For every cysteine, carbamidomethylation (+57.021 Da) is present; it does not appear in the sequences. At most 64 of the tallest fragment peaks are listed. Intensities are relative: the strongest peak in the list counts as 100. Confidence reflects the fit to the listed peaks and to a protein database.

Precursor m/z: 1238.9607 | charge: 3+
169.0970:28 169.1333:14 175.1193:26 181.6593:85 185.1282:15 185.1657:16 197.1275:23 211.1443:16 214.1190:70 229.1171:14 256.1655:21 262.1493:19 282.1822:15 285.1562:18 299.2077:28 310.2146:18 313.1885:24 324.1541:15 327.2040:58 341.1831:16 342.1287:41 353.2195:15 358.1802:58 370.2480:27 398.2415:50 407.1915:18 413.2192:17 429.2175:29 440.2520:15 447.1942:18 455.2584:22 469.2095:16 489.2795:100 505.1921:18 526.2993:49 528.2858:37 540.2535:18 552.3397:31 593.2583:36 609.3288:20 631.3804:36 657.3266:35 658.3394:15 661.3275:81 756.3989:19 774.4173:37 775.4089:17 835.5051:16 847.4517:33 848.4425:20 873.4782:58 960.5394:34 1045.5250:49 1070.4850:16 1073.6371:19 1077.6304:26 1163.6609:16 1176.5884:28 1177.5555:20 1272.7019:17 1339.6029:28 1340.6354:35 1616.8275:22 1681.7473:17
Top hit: AAALAQPVILEPIM(ox)AVEVTTPEDYMGDVIGDLNSR (65%); or AAALAQPVILEPIMAVEVTTPEDYM(ox)GDVIGDLNSR (25%)
These differ only in where the modification sits.
From protein: Elongation factor G (fusA, P9WNM7) | Measured neutral mass: 3713.860 Da
Peak identities, assuming the first: y1+ at 175.1193; y2+ at 262.1493; y4+ at 489.2795; y6+ at 661.3275; y7+ at 774.4173; y8+ at 873.4782; y10+ at 1045.5250; b3+ at 214.1190; b4+ at 327.2040; b5+ at 398.2415; b6+ at 526.2993; b9+ at 835.5051; b11+ at 1077.6304; y3-H2O+ at 358.1802; y7-H2O+ at 756.3989; a4+ at 299.2077; a5+ at 370.2480; internal AAL at 256.1655; internal PVI at 310.2146; internal LAQ at 313.1885; internal PED at 342.1287; internal PIM(ox)A at 429.2175; internal M(ox)AVE at 447.1942; internal PEDY at 505.1921; internal PIM(ox)AV at 528.2858; internal PVILE at 552.3397; internal PIM(ox)AVE at 657.3266

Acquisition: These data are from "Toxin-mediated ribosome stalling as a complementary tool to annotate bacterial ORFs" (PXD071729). organism=Mycobacterium tuberculosis H37Rv. For digestion, trypsin was used. MS instrument: Orbitrap Eclipse.